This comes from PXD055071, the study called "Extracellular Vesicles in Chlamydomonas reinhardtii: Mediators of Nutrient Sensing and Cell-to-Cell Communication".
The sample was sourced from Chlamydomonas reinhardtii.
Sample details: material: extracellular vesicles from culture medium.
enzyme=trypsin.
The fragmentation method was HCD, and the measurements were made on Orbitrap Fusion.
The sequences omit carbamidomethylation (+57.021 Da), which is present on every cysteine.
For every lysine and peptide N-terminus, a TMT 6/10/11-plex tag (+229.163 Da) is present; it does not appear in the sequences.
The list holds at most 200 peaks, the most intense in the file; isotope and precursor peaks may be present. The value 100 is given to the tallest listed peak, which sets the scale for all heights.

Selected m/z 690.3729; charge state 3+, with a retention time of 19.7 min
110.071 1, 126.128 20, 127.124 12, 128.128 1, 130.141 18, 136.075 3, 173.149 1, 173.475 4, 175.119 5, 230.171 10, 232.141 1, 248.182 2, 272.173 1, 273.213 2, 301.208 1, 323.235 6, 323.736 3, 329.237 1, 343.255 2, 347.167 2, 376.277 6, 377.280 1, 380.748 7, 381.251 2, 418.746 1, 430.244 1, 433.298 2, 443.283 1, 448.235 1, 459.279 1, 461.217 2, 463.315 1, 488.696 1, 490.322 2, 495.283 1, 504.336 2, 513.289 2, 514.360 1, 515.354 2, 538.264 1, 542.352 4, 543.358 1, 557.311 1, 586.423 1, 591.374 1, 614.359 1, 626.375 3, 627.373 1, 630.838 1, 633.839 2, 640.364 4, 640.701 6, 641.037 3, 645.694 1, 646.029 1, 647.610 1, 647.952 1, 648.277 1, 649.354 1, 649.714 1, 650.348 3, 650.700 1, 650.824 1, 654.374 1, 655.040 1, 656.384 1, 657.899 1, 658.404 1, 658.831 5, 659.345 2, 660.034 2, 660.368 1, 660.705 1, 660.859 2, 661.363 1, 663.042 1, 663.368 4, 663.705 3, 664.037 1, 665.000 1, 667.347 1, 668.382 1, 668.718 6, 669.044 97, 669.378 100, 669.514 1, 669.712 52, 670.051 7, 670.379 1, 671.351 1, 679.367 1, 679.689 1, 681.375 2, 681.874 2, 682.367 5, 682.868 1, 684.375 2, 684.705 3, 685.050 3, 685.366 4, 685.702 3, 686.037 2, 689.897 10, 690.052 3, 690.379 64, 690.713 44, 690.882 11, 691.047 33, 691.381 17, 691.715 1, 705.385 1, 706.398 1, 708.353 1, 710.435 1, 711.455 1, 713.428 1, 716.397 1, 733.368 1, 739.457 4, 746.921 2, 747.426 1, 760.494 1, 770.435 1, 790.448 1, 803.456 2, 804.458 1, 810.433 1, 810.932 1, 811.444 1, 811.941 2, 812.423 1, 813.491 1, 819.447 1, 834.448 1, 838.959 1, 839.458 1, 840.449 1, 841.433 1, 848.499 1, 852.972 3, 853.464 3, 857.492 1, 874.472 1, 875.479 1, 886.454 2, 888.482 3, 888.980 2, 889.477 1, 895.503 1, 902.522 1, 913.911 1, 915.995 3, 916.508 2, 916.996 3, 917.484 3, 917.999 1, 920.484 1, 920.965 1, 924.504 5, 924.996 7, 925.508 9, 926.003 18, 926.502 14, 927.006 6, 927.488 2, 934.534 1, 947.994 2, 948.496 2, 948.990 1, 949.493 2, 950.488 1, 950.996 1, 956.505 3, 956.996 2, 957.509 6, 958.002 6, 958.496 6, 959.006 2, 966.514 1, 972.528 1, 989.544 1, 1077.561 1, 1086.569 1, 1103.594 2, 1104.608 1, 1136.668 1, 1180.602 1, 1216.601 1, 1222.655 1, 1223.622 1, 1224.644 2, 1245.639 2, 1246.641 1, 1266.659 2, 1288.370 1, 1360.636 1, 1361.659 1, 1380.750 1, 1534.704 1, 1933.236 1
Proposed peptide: AM[Oxidation]EILYNNDDLKR - high, 90%
PTMs: oxidation on M2; Elemental formula: C84[13C]8H151N21[15N]2O28S; Precursor mass error: -2.9 ppm; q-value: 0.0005; Protein: Carbamoyl phosphate synthase arginine-specific large chain, chloroplastic (CHLRE_08g358580v5, A0A2K3DGA4); Location: 815-827; Protein's organism: Chlamydomonas reinhardtii; Precursor neutral mass: 2068.097 Da; Residues whose order the peaks leave open: N8-D9, L11-K12
Fragment matches: 669.378 p-CH4SO 3+ isotope | 669.044 p-CH4SO 3+ | 690.379 p 3+ | 669.712 p-CH4SO 3+ 2nd isotope | 690.713 p 3+ isotope | 691.047 p 3+ 2nd isotope | 126.128 reporter ion | 130.141 reporter ion | 691.381 p 3+ 3rd isotope | 127.124 reporter ion | 230.171 cleaved tag | 670.051 p-CH4SO 3+ 3rd isotope | 380.748 y4 2+ | 323.235 y3 2+ | 175.119 y1 | 739.457 b5-CH4SO | 626.375 b4-CH4SO | 136.075 immonium Y | 684.705 p-H2O 3+ isotope | 323.736 y3 2+ isotope | 381.251 y4 2+ isotope | 513.289 b3-CH4SO | 746.921 y10 2+ | 684.375 p-H2O 3+ | 681.874 y9-NH3 2+ | 1266.659 y8 | 803.456 b5 | 1245.639 b9-CH4SO | 515.354 y2-NH3 | 1103.594 y7 | 273.213 a1 | 949.493 b12 2+ 3rd isotope | 947.994 b12 2+ | 948.496 b12 2+ isotope | 681.375 y9-H2O 2+ | 633.839 y8 2+ | 811.941 y11 2+ isotope | 760.494 y4 | 902.522 b6-CH4SO | 747.426 y10 2+ isotope | 966.514 b6 | 811.444 y11 2+ | 301.208 b1 | 627.373 b4-CH4SO isotope | 948.990 b12 2+ 2nd isotope | 1086.569 y7-NH3 | 1246.641 b9-CH4SO isotope | 804.458 b5 isotope | 972.528 y6-NH3 | 989.544 y6 | 128.128 reporter ion | 495.283 y6 2+ | 857.492 y5-H2O